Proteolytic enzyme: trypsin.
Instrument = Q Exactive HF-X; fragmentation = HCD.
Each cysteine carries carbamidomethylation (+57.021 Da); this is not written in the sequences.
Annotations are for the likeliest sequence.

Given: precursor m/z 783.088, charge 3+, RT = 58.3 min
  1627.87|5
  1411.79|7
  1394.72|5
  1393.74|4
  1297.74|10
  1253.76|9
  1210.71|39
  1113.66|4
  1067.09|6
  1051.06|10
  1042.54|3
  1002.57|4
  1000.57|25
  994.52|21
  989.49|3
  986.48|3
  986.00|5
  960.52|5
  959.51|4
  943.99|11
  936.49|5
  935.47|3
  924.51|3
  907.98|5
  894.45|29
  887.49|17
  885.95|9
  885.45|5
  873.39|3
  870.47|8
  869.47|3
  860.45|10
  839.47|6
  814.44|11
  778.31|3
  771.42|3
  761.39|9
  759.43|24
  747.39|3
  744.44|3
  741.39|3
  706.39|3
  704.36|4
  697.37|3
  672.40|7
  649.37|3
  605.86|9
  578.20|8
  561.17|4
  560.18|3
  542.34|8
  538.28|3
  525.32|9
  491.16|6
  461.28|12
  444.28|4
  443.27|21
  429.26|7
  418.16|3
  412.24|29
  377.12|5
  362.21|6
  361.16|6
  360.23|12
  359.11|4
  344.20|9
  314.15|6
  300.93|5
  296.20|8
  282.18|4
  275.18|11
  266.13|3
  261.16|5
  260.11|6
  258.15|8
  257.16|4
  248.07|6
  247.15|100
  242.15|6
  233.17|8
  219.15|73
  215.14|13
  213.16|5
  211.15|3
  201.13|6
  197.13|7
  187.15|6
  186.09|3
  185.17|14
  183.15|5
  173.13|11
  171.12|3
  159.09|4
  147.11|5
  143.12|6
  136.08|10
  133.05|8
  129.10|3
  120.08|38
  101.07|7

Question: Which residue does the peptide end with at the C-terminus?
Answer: Lysine [K].

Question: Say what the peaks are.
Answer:
- y1+ +K, 147.11
- y2+ +Q, 275.18
- y3+ +H, 412.24
- y4+ +I, 525.32
- y5+ +F, 672.40
- y6+ +S, 759.43
- y7+ +Q, 887.49
- y8+ +L, 1000.57
- y9+ +I, 1113.66
- y10+ +P, 1210.71
- y10++, 605.86
- y11+ +S, 1297.74
- y11++, 649.37
- y12+ +N, 1411.79
- y12++, 706.39
- y14+ +SE, 1627.87
- y14++, 814.44
- y15++ +C, 894.45
- y16++ +V, 943.99
- y17++ +T, 994.52
- y18++ +I, 1051.06
- b2+ +VF, 247.15
- b3+ +I, 360.23
- b4+ +T, 461.28
- y1-H2O+, 129.10
- y2-H2O+, 257.16
- y2-NH3+, 258.15
- y7-H2O+, 869.47
- y7-NH3+, 870.47
- y15-H2O++, 885.45
- y15-NH3++, 885.95
- y16-NH3++, 935.47
- y17-NH3++, 986.00
- y18-NH3++, 1042.54
- b4-H2O+, 443.27
- b5-H2O+, 542.34
- a2+, 219.15
- int. TV-CO, 173.13
- int. PI-CO, 183.15
- int. IT-CO, 187.15
- int. IT-H2O, 197.13
- int. TV, 201.13
- int. PI, 211.15
- int. IT, 215.14
- int. FI-CO, 233.17
- int. LQ, 242.15
- int. CS, 248.07
- int. VC, 260.11
- int. FI, 261.16
- int. HQ, 266.13
- int. FIT-H2O, 344.20
- int. CSE-H2O, 359.11
- int. TVC, 361.16
- int. FIT, 362.21
- int. CSE, 377.12
- int. SENS, 418.16
- int. CSEN, 491.16
- immonium Q, 101.07
- immonium F, 120.08
- immonium C(cam), 133.05

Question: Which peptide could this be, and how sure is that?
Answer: VFITVCSENSPILQSFIHQK (0.99)

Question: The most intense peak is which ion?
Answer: m/z 247.15 represents b2+, namely the first 2 residues (VF), charge 1+.

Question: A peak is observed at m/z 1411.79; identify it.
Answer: Ion: y12+. m/z: 1411.79. Corresponds to the last 12 residues (NSPILQSFIHQK), charge 1+.

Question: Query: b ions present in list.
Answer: b2, b3 and b4.